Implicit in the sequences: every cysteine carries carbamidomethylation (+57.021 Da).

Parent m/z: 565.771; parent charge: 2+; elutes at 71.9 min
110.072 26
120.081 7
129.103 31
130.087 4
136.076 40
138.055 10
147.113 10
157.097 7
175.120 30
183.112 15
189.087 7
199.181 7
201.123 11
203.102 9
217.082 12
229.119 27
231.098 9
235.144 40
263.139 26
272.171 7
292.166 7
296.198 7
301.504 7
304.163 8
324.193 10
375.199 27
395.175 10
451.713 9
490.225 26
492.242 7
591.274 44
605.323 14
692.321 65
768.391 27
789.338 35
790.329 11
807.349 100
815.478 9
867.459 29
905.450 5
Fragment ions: 175.120 [y1], 304.163 [y2], 375.199 [y3], 490.225 [y4], 591.274 [y5], 692.321 [y6], 807.349 [y7], 324.193 [b3], 789.338 [y7-H2O], 790.329 [y7-NH3], 395.175 [y7-H2O(2+)], 451.713 [y8-H2O(2+)], 183.112 [a2], 296.198 [a3], 189.087 [int. DT-CO], 201.123 [int. ID-CO], 203.102 [int. TT], 217.082 [int. DT], 229.119 [int. ID]
Likeliest peptide: (pyro)-QVIDTTDAER
Confidence: 0.99
Formula: C46H75N13O20
Calculated mass: 1129.5251 Da
Matched intensity: 58%
Backbone bonds with an ion: 7 of 9
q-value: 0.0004
Protein: Phosphoacetylglucosamine mutase (PGM3, A0A8V0X823)
Residues: 491-500
Likely also present: VYVYINSGSK [z=2] - 147.113 [y1], 263.139 [b2], 492.242 [y5], 605.323 [y6], 768.391 [y7], 867.459 [y8]

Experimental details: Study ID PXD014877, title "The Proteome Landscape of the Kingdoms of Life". Experimental condition: organism: Gallus gallus; fraction: high-pH fraction 7. Digestion: trypsin. Recorded with HCD fragmentation (instrument: Q Exactive).